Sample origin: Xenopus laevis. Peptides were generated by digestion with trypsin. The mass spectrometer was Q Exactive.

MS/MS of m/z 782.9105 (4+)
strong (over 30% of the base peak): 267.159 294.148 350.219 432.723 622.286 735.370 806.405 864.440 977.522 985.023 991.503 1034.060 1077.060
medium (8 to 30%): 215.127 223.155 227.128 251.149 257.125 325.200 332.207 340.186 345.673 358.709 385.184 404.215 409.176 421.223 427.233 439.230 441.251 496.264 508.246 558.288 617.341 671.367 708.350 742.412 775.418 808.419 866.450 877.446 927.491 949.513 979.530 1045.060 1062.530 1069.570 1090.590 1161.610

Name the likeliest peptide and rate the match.
HIVPTC(cam)VGLPLEIATHSAAVANAALNVDM(ox)K, high

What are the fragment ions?
a2 at 223.155 | b2 at 251.149 | int(ANA) at 257.125 | y2 at 294.148 | b3-18 at 332.207 | int(PLE) at 340.186 | b6-18^2 at 345.673 | b3 at 350.219 | b7^2 at 404.215 | y3 at 409.176 | b8^2 at 432.723 | y8^2 at 439.230 | y4 at 508.246 | y5-64 at 558.288 | y5 at 622.286 | b6 at 708.350 | y6 at 735.370 | y7-64 at 742.412 | y7 at 806.405 | b8 at 864.440 | y8 at 877.446 | y9-64 at 927.491 | b9 at 977.522 | y9 at 991.503 | b20^2 at 1034.060 | y10 at 1062.530 | b21^2 at 1069.570 | y11 at 1161.610